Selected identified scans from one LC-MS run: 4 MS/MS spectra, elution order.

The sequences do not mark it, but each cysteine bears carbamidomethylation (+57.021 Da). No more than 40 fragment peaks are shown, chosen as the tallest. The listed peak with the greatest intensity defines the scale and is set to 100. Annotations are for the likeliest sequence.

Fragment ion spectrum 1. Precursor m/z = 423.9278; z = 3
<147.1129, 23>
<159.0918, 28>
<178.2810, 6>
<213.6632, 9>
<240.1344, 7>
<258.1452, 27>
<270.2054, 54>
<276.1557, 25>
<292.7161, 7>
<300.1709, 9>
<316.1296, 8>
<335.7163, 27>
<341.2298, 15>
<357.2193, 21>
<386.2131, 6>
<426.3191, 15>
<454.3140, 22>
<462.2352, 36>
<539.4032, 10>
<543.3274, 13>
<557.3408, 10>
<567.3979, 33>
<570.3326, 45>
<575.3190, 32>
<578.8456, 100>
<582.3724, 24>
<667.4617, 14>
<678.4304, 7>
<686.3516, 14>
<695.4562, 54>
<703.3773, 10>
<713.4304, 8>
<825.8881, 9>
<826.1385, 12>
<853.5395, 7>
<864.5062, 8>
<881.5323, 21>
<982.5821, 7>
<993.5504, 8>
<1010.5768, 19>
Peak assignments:
y1 147.1129
y2 276.1557
y3 462.2352
y4 575.3190
y5 703.3773
y8²⁺ 543.3274
y9²⁺ 578.8456
b3 341.2298
b4 454.3140
b5 567.3979
b6 695.4562
y2-H2O 258.1452
y5-NH3 686.3516
y9-NH3²⁺ 570.3326
b6-NH3 678.4304
a4 426.3191
a5 539.4032
a6 667.4617
int LW 300.1709
int WE 316.1296
W immonium 159.0918
Sequence: IARLLQLWEK, 0.99
Modified residues: none
Calculated monoisotopic mass: 1268.7605 Da
Error: +0.8 ppm
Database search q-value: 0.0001
Residues whose order the peaks leave open: none

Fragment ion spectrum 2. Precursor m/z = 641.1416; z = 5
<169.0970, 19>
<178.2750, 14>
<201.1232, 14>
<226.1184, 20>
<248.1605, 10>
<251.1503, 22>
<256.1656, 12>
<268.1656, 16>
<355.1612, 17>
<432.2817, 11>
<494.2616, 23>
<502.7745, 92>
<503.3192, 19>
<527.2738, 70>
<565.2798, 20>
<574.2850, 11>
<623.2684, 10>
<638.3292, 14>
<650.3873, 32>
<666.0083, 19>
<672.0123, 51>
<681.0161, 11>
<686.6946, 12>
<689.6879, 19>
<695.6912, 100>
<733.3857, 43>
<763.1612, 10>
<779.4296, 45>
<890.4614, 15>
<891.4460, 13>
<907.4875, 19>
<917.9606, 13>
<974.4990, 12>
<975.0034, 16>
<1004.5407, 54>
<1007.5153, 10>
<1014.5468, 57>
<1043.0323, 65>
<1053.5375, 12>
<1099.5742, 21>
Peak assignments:
y2 248.1605
y4 432.2817
y5 503.3192
y6 650.3873
y7 779.4296
y8 907.4875
y9 1004.5407
y9²⁺ 502.7745
b2 251.1503
b16³⁺ 638.3292
b17²⁺ 1007.5153
b17³⁺ 672.0123
b18²⁺ 1043.0323
b18³⁺ 695.6912
b19²⁺ 1099.5742
b19³⁺ 733.3857
y8-NH3 890.4614
y9-NH3²⁺ 494.2616
int SL 201.1232
int PQ 226.1184
int AAL 256.1656
int PQE 355.1612
Sequence: LHEVGHERDSLQRQLNTALPQEFAALTK, 0.90
Modified residues: none
Calculated monoisotopic mass: 3200.6691 Da
Error: +0.8 ppm
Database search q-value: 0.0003
Residues whose order the peaks leave open: L1-H2, E3-N16, A25-L26, T27-K28

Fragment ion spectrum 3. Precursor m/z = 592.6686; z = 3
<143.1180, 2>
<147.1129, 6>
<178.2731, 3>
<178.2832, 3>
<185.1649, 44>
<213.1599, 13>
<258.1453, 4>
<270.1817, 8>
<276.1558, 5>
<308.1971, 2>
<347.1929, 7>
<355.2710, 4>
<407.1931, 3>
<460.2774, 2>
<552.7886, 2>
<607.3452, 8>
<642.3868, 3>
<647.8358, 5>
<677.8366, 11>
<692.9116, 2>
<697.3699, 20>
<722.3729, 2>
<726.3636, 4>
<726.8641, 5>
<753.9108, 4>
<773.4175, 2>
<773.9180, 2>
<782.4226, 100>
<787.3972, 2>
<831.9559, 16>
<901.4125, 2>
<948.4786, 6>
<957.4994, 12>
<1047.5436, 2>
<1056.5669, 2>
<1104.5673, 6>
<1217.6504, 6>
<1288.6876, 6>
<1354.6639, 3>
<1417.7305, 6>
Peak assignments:
y1 147.1129
y2 276.1558
y3 347.1929
y4 460.2774
y5 607.3452
y6 722.3729
y11²⁺ 647.8358
y12²⁺ 697.3699
y13²⁺ 753.9108
y14²⁺ 782.4226
y15²⁺ 831.9559
b2 213.1599
b3 270.1817
y2-H2O 258.1453
y14-H2O²⁺ 773.4175
a2 185.1649
y14-H2O²⁺+i 773.9180
Sequence: LVGIVTSRDIDFLAEK, 0.99
Modified residues: none
Calculated monoisotopic mass: 1774.9829 Da
Error: +0.6 ppm
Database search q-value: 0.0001
Residues whose order the peaks leave open: T6-I10

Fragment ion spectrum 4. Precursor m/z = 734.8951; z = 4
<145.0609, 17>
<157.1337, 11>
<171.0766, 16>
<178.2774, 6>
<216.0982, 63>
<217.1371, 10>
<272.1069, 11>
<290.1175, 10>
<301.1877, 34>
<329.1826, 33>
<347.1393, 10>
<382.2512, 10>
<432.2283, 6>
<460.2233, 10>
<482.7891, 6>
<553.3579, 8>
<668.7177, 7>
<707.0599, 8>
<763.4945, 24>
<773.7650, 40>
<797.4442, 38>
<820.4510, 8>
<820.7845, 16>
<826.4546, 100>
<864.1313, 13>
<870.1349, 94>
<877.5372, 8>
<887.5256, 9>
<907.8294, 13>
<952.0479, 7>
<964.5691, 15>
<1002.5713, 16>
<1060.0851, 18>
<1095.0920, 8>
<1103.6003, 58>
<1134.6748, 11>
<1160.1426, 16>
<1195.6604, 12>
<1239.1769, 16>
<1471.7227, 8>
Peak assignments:
y4 553.3579
y6 763.4945
y6²⁺ 382.2512
y7 877.5372
y8 964.5691
y8²⁺ 482.7891
y10 1134.6748
y15²⁺ 887.5256
y16²⁺ 952.0479
y17²⁺ 1002.5713
y17³⁺ 668.7177
y18²⁺ 1060.0851
y18³⁺ 707.0599
y19²⁺ 1103.6003
y20²⁺ 1160.1426
y20³⁺ 773.7650
y21²⁺ 1195.6604
y21³⁺ 797.4442
y22²⁺ 1239.1769
y22³⁺ 826.4546
y23³⁺ 870.1349
y24³⁺ 907.8294
b2 145.0609
b3 216.0982
b4 329.1826
b5 460.2233
y19-NH3²⁺ 1095.0920
a4 301.1877
a5 432.2283
int MSA-H2O 272.1069
int MSA 290.1175
Sequence: SGAIMSALSDTEIQREIGISNPLHRLK, 0.99
Modified residues: none
Calculated monoisotopic mass: 2935.5549 Da
Error: -1.2 ppm
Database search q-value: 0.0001
Residues whose order the peaks leave open: S1-G2, I13-I17, G18-I19, P22-L23, H24-K27

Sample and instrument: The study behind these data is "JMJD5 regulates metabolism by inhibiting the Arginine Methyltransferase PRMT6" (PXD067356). Organisms in this study: Homo sapiens and Mus musculus. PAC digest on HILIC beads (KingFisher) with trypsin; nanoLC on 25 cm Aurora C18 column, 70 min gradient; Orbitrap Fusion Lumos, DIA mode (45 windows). Experimental condition: genotype: JMJD5 wild type. Protease used: trypsin. The instrument in this experiment was Orbitrap Fusion Lumos; ions were fragmented by HCD.